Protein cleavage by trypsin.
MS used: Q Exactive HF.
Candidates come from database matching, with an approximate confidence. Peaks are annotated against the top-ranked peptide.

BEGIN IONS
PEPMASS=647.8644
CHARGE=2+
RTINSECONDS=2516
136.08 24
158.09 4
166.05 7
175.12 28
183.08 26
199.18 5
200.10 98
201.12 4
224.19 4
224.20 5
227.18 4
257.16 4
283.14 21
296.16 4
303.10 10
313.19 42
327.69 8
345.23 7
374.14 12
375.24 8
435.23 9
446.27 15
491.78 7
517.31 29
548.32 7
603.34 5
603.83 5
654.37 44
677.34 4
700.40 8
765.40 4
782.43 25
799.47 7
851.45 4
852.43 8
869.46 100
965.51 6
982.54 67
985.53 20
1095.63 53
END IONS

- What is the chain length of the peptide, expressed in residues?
  Length: 12 residues.

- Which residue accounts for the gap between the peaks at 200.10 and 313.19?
  The residue matching the gap of 113.09 is leucine or isoleucine (L/I), residue mass 113.08.

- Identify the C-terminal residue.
  R, that is, arginine.

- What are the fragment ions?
  175.12 → y1
375.24 → y3
446.27 → y4
517.31 → y5
654.37 → y6
327.69 → y6^2+
782.43 → y7
869.46 → y8
435.23 → y8^2+
982.54 → y9
491.78 → y9^2+
1095.63 → y10
548.32 → y10^2+
200.10 → b2
313.19 → b3
158.09 → y1-17
765.40 → y7-17
851.45 → y8-18
852.43 → y8-17
965.51 → y9-17
603.34 → y11-18^2+
603.83 → y11-17^2+
183.08 → b2-17
296.16 → b3-17
199.18 → internal LL-28
201.12 → internal LS
227.18 → internal LL

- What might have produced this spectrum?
  * AQLLSQHAASIR, probability 0.99